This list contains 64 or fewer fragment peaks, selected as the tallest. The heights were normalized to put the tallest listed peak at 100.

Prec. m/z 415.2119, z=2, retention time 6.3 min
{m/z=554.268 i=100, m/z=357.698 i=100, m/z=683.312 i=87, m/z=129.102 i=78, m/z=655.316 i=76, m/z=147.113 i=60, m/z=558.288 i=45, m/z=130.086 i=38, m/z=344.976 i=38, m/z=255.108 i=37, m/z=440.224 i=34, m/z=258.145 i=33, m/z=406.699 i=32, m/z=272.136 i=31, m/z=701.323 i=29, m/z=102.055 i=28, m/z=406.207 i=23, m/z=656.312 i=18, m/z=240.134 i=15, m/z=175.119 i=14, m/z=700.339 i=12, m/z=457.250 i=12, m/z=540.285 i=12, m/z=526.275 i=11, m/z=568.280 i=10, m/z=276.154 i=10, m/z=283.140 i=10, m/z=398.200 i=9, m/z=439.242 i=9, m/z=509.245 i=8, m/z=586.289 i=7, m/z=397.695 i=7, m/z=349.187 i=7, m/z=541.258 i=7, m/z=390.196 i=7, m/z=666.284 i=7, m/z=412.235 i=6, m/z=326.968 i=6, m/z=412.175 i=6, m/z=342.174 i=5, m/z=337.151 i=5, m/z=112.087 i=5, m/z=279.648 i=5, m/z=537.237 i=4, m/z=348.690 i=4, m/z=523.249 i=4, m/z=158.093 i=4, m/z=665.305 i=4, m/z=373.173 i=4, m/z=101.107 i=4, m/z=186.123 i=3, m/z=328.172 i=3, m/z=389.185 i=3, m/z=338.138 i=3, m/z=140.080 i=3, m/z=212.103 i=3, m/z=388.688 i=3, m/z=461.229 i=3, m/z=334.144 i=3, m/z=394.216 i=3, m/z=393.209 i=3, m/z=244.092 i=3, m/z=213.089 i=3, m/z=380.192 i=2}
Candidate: DRPANEK
Certainty: 0.99
Calculated mass: 828.4090 Da | Source protein: Proline--tRNA ligase (proS, B2UL92) | Protein positions: 388-394 | Protein's organism: Akkermansia muciniphila | Observed mass: 828.409 Da | Residues the ladder does not order: P3-A4
Peak labels: 101.107 = Imm-K; 102.055 = Imm-E; 112.087 = Imm-R-NH3; 129.102 = y1-H2O+; 130.086 = y1-NH3+; 147.113 = y1+; 212.103 = b4-NH3++; 244.092 = internal NE; 255.108 = b2-NH3+; 258.145 = y2-H2O+; 272.136 = b2+; 276.154 = y2+; 279.648 = y5++; 283.140 = internal PAN; 348.690 = y6-H2O++; 349.187 = y6-NH3++; 357.698 = y6++; 373.173 = y3-NH3+; 390.196 = y3+; 406.207 = parent-H2O++; 406.699 = parent-NH3++; 439.242 = internal RPAN; 440.224 = b4+; 526.275 = a5+; 537.237 = b5-NH3+; 541.258 = y5-NH3+; 554.268 = b5+; 558.288 = y5+; 655.316 = a6+; 665.305 = b6-H2O+; 666.284 = b6-NH3+; 683.312 = b6+

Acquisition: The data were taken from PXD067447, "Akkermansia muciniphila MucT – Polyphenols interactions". Material from Akkermansia muciniphila ATCC BAA-835 was analysed. The sample: strain: MucT (ATCC BAA-835); material: cells; medium: basal medium; treatment: vehicle control; time: 12 h. Protease: trypsin. Mass spectrometer Orbitrap Exploris 480, fragmentation HCD.